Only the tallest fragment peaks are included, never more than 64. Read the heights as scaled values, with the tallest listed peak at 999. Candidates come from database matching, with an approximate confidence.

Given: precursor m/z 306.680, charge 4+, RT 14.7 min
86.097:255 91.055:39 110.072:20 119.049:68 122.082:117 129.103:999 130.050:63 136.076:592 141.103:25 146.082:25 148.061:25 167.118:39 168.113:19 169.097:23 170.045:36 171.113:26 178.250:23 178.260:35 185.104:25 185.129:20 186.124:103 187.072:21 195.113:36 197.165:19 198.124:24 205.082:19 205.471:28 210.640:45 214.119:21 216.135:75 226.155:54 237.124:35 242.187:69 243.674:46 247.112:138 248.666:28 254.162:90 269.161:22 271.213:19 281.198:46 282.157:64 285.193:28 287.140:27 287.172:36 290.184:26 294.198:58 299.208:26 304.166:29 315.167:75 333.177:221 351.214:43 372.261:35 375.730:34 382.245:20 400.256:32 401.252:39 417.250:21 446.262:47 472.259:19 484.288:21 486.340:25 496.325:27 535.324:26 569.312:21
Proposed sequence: SKGKITYLKGE
Assignment confidence: 0.99
PTMs: none
Formula: C55H94N14O17
Calculated mass: 1222.6921 Da
Cleavages seen: 6 of 10
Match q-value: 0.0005
Protein: Glutamyl endopeptidase (sspA, P0C1U8)
Order not fixed by the main ion series: S1-K2, G3-K4, I5-Y7
Peak annotations:
- 148.061: y1
- 205.082: y2
- 333.177: y3
- 446.262: y4
- 216.135: b2
- 401.252: b4
- 130.050: y1-H2O
- 187.072: y2-H2O
- 315.167: y3-H2O
- 198.124: b2-H2O
- 496.325: b5-H2O
- 248.666: b5-H2O++
- 299.208: GKI internal
- 400.256: GKIT internal
- 86.097: immonium L/I
- 136.076: immonium Y

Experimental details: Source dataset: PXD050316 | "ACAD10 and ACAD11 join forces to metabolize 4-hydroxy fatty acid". The biological material was derived from Homo sapiens. Conditions of this sample: material: cell lysate affinity pull-down; extract: anti-HA pull-down. Enzymatic digestion was performed using Glu-C. These are HCD spectra acquired on Orbitrap Fusion Lumos.